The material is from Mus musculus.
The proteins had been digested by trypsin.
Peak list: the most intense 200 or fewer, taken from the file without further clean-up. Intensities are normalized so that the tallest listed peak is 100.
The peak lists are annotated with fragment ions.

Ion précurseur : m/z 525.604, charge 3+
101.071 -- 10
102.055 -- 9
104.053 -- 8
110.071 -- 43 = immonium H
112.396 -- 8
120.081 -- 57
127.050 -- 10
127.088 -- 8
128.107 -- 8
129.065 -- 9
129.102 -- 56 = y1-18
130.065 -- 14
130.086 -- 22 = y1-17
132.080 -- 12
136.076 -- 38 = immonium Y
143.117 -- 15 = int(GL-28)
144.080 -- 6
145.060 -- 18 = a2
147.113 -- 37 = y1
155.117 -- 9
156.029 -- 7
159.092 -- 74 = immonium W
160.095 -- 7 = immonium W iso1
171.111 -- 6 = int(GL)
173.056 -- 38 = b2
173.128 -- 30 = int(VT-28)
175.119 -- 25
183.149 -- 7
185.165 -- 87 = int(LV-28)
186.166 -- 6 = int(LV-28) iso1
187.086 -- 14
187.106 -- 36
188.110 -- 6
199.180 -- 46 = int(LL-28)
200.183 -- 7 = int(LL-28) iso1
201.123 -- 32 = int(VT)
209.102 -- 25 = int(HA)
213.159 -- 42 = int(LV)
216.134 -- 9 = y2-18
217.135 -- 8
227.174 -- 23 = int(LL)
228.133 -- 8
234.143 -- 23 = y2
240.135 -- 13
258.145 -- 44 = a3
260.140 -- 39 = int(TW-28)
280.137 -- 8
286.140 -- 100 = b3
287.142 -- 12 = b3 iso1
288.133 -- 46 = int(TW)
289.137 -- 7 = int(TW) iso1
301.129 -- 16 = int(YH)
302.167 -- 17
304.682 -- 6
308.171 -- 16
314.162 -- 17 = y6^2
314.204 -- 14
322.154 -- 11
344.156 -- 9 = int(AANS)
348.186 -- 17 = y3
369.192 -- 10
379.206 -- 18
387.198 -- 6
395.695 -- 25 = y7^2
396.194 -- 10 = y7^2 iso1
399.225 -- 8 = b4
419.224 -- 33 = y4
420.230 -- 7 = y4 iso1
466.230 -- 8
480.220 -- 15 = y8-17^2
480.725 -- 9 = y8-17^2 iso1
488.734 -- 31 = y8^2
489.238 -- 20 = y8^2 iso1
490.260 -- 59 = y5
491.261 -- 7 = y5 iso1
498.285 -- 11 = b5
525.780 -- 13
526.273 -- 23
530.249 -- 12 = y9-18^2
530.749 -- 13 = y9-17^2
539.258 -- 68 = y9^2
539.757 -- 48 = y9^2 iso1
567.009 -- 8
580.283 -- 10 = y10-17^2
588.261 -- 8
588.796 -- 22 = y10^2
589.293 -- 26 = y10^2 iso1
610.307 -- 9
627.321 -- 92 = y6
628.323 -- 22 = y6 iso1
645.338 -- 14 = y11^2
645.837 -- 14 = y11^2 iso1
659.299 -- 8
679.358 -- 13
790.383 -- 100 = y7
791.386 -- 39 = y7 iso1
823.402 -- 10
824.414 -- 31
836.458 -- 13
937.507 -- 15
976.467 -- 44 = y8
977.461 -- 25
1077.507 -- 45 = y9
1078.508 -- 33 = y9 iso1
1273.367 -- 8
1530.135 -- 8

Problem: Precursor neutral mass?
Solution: 1573.790 Da, the result of (m/z minus 1.00728) times 3.

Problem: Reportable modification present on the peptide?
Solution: No reportable modification.

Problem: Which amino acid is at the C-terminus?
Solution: Lysine, i.e. K.

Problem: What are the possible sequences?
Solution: DGLLVTWYHAANSK, 99%

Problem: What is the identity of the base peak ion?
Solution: For m/z 286.140, the assignment is b3: the first 3 residues (DGL), charge 1+.